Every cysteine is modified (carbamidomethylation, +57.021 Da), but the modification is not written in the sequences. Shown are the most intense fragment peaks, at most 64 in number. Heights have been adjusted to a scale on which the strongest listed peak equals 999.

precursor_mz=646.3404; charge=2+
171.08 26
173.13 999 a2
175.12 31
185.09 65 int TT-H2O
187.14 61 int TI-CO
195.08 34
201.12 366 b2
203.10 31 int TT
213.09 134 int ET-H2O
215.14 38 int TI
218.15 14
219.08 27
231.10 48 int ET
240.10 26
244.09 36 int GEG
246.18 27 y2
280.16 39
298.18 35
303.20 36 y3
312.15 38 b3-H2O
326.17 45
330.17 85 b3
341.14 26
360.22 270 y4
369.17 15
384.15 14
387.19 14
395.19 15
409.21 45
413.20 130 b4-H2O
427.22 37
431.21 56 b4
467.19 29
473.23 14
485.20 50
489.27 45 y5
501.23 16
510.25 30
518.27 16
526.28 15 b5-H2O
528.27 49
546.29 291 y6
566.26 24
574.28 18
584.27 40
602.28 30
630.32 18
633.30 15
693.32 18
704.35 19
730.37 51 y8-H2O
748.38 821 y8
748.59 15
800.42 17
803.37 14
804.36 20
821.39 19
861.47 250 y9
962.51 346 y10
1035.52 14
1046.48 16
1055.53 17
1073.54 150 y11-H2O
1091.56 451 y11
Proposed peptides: {"TVETITTGEGGVK": "almost certain, 99%"}
Mods: none; Calculated mass: 1290.6667 Da; Precursor mass error: -0.4 ppm; Intensity explained: 83%; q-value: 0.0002; Observed mass: 1290.666 Da; Order not fixed by the main ion series: T1-V2, V12-K13

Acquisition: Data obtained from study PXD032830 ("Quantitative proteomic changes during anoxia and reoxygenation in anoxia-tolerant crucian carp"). Sample details: organism: Carassius carassius. Proteolysis was carried out with trypsin. Instrument used: Q Exactive.